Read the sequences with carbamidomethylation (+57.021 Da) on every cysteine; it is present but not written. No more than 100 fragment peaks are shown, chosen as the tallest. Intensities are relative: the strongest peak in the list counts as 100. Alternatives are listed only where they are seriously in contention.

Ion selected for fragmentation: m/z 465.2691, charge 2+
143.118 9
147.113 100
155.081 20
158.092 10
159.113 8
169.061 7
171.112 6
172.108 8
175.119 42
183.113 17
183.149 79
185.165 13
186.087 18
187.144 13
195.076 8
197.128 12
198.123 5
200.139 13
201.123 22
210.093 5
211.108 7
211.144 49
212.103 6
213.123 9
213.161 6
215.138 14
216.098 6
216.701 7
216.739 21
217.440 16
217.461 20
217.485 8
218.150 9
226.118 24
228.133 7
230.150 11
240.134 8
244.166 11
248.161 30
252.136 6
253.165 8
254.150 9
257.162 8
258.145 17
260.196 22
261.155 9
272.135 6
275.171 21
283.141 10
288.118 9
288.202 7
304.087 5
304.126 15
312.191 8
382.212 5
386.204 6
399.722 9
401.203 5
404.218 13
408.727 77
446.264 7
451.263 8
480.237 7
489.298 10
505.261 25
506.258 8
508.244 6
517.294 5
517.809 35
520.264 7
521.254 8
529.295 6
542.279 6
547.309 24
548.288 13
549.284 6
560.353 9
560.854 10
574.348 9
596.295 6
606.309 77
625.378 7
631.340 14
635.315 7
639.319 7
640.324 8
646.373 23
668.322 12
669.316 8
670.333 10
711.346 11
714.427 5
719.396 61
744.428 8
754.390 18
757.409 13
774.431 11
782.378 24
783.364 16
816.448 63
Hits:
1. IPLTTEQK, 99%
PTMs: none | Elemental formula: C41H72N10O14 | Monoisotopic mass: 928.5229 Da | Precursor error: +0.8 ppm | Bond coverage: 7 of 7 | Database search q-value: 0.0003 | From protein: Nuclear pore complex protein Nup85 (NUP85, Q3ZC98) | Taxon: Bos taurus | Observed mass: 928.524 Da
Peak annotations: y1 147.113 | a2 183.149 | b2 211.144 | y2-H2O 257.162 | y2-NH3 258.145 | y2 275.171 | internal PLT 312.191 | y3-H2O 386.204 | y7-H2O++ 399.722 | y3 404.218 | y7++ 408.727 | y4 505.261 | internal PLTTE 542.279 | y5 606.309 | y6 719.396 | y7 816.448

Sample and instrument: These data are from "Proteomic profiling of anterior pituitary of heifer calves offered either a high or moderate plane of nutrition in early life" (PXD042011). Origin (species): Bos taurus. Conditions of this sample: material: anterior pituitary; time: 21 weeks of age. For digestion, trypsin was used. How were the spectra acquired? On Q Exactive HF, using HCD.